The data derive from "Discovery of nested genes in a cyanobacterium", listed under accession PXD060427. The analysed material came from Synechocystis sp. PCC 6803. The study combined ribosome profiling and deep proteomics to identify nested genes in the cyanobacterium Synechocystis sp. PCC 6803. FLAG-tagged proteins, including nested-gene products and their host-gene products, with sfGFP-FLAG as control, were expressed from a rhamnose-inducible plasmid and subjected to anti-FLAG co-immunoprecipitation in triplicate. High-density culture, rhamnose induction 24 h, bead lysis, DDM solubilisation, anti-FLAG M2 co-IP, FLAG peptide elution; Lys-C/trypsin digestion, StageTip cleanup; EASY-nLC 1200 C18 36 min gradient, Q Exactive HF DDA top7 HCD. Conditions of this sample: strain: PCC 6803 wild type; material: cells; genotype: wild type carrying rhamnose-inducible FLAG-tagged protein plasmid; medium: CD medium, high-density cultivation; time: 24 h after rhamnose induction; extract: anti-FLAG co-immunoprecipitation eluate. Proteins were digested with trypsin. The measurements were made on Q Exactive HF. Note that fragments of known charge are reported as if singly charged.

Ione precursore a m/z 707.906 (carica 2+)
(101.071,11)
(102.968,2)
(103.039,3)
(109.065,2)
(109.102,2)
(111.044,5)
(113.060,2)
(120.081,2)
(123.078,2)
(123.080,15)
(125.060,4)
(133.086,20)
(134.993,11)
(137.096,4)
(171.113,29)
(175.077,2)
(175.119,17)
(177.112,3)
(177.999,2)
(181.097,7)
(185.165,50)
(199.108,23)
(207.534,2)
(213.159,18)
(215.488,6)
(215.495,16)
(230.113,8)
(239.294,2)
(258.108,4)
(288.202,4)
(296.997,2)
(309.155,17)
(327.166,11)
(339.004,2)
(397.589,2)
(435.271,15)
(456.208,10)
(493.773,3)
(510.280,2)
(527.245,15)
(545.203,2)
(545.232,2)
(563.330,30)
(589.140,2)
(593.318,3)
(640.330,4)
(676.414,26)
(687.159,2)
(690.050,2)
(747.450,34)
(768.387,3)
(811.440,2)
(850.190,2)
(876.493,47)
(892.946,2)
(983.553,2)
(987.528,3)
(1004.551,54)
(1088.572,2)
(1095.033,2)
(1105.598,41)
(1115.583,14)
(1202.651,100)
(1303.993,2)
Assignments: 175.119 = y1, 288.202 = y2, 435.271 = y3, 563.330 = y4, 676.414 = y5, 747.450 = y6, 876.493 = y7, 1004.551 = y8, 1105.598 = y9, 1202.651 = y10, 213.159 = b2, 987.528 = y8-NH3, 493.773 = y8-H2O²⁺, 1088.572 = y9-NH3, 593.318 = y10-NH3²⁺, 185.165 = a2, 171.113 = internal-PT-CO, 181.097 = internal-PT-H2O, 199.108 = internal-PT, 230.113 = internal-TQ, 258.108 = internal-QE, 309.155 = internal-PTQ-H2O, 327.166 = internal-PTQ, 456.208 = internal-PTQE, 527.245 = internal-PTQEA, 640.330 = internal-PTQEAI, 101.071 = imm. Q, 120.081 = imm. F
What it could be:
* IVPTQEAIQFIR, probability 0.99
Formula: C65H107N17O18; Backbone bonds with an ion: 10 of 11; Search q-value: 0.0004; Protein match: Slr0924 protein (slr0924, Q55386); Position in protein: 267-278; Taxon: Synechocystis sp.